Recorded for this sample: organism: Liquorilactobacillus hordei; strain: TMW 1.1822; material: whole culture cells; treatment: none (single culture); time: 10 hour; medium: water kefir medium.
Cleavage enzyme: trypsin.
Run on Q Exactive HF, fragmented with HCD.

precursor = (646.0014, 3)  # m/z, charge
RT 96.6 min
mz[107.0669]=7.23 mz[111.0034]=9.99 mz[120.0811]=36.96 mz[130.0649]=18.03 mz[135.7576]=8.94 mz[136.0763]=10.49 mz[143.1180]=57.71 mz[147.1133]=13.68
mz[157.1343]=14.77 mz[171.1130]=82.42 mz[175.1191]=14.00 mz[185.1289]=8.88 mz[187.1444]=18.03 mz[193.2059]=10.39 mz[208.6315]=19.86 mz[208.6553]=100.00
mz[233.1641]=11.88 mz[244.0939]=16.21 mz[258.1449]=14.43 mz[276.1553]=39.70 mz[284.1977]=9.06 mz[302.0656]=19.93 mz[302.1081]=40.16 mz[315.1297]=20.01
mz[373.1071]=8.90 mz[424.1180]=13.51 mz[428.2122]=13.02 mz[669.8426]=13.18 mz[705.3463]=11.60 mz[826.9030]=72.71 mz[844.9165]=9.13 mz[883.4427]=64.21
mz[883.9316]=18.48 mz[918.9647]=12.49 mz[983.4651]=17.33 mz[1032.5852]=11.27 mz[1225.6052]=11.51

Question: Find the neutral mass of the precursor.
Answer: Computed: 1934.982 Da. Method: (m/z − 1.00728) × 3.

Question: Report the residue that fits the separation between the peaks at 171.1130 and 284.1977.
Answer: gap=113.0847; residue=leucine or isoleucine (L/I); residue mass=113.0841

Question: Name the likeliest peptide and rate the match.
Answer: VAINEALELTKEFSDEK [very strong]

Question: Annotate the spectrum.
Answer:
| m/z | ion |
|---|---|
| 147.1133 | y1+ |
| 276.1553 | y2+ |
| 983.4651 | y8+ |
| 1225.6052 | y10+ |
| 669.8426 | y11++ |
| 826.9030 | y14++ |
| 883.4427 | y15++ |
| 918.9647 | y16++ |
| 171.1130 | b2+ |
| 284.1977 | b3+ |
| 258.1449 | y2-H2O+ |
| 143.1180 | a2+ |
| 157.1343 | internal AI-CO |
| 185.1289 | internal AI |
| 244.0939 | internal NE |
| 315.1297 | internal NEA |
| 428.2122 | internal AINE |
| 120.0811 | F immonium |

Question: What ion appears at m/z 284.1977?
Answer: The ion b3+ accounts for m/z 284.1977: the first 3 residues (VAI), charge 1+.

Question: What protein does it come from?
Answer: Transcription antitermination protein NusB (nusB, A0A3S6QPG4, Liquorilactobacillus hordei), residues 102 to 118.

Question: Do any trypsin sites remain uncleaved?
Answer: 1 (after K11).

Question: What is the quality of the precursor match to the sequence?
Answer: Theoretical m/z 646.0018; mass error -0.7 ppm.